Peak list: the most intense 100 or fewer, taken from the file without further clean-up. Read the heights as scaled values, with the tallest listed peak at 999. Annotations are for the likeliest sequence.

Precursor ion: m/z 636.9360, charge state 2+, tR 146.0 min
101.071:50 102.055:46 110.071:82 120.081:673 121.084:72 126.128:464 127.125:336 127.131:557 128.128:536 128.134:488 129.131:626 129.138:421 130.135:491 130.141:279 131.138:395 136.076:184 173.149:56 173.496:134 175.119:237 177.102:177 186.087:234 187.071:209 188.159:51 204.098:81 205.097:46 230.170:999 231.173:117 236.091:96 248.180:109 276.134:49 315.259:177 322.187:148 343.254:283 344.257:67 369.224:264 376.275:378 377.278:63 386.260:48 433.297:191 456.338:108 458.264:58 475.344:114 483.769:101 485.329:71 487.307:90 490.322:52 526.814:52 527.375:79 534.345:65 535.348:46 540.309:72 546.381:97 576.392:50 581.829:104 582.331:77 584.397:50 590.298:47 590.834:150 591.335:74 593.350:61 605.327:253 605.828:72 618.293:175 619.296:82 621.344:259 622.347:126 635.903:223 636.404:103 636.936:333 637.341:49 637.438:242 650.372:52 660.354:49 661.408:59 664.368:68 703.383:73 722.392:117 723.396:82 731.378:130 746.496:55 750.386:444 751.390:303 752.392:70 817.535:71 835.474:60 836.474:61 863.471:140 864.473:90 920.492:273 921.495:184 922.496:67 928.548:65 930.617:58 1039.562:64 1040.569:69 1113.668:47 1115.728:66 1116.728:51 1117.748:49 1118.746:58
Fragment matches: 376.275 (y1), 475.344 (y2), 576.392 (y3), 746.496 (y5), 817.535 (y6), 930.617 (y7), 343.254 (b1), 456.338 (b2), 527.375 (b3), 584.397 (b4), 315.259 (a1), 636.936 (prec++), 230.170 (whole tag), 126.128 (reporter ion), 127.125 (reporter ion), 127.131 (reporter ion), 128.128 (reporter ion), 128.134 (reporter ion), 129.131 (reporter ion), 129.138 (reporter ion), 130.135 (reporter ion), 130.141 (reporter ion), 131.138 (reporter ion), 231.173 (whole tag M+1), 344.257 (b1 M+1), 377.278 (y1 M+1), 637.438 (prec++ M+1)
Interpretation: [TMT6plex]-LLAGLTVK[TMT6plex]
Posterior probability: 90%
PTMs: a TMT 6/10/11-plex tag on the N-terminus and a TMT 6/10/11-plex tag on K8
Chemical formula: C54[13C]8H111N11[15N]2O14
Calculated monoisotopic mass: 1271.8583 Da
Error: -0.6 ppm
Stretches of unproven order: none

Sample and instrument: Sample source (organism): Sus scrofa domesticus. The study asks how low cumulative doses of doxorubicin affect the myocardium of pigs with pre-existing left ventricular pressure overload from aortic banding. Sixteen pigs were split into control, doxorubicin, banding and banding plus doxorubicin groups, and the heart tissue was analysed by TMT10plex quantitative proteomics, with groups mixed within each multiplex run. Enzymatic digestion was performed using trypsin. Acquisition details: instrument Orbitrap Fusion, fragmentation HCD.